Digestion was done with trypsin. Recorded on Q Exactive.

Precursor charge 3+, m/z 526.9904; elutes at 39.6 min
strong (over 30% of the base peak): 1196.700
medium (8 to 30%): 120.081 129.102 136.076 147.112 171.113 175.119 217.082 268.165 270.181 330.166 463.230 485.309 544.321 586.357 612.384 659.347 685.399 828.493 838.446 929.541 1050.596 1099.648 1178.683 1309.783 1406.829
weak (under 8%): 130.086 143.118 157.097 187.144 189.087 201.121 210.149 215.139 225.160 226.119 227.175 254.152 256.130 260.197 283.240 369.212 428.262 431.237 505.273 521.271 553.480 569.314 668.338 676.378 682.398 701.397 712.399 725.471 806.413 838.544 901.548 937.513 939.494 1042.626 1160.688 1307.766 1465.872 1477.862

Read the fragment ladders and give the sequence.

The uncharged mass of the precursor at m/z 526.9904 (3+) is 1577.949 Da.

y ladder, starting at 19.018 for water plus a proton, read from the C-terminus:
y1 147.112: +128.094 = K
y2 260.197: +113.085 = L/I
y4 485.309: +225.112 = a gap that may be P + Q (this step gives no order)
y5 586.357: +101.048 = T
y7 828.493: +242.136 = a gap that may be E + L/I, or K + N (this step gives no order)
y8 929.541: +101.048 = T
y9 1042.626: +113.085 = L/I
y10 1099.648: +57.022 = G
y11 1196.700: +97.052 = P
y12 1309.783: +113.083 = L/I
y 1465.872: +156.089 = a gap that may be R, or G + V (this step gives no order)
MH+ exceeds the last y ion by 113.08, corresponding to L/I

We read the b series from the N-terminus, starting from a proton (1.007):
b2 171.113: +170.106 = a gap that may be A + V, or G + L/I (this step gives no order)
b3 270.181: +99.068 = V

From b 171.113, y 1465.872 and the neutral mass: 57.02 = G

Reading, N- to C-terminus: LGVLPGLT[242.136 Da]T[225.112 Da]LK (unresolved stretches are given as masses). L = Leu or Ile.

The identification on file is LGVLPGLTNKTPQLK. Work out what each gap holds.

- NK: calculated 242.138, observed 242.136
- PQ: calculated 225.111, observed 225.112
Whole peptide: calculated 1577.950 Da, measured 1577.949.

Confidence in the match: 99%
Peak assignments:
ion	m/z
y1-H2O	129.10
y1-NH3	130.09
a2	143.12
y1	147.11
GV internal	157.10
b2	171.11
LT-CO internal	187.14
LT internal	215.14
PQ internal	226.12
y2	260.20
LPG internal	268.17
b3	270.18
PGLT internal	369.21
y4	485.31
y5	586.36
y7	828.49
y8	929.54
y9	1042.63
y10	1099.65
y11-H2O	1178.68
y11	1196.70
y12	1309.78
y14	1465.87
Apparently also in the isolation window: SEDKVVLFDLQQR/3 at m/z 526.28, with y1 175.12, b2 217.08, y3 431.24, y4 544.32, y5 659.35, y6 806.41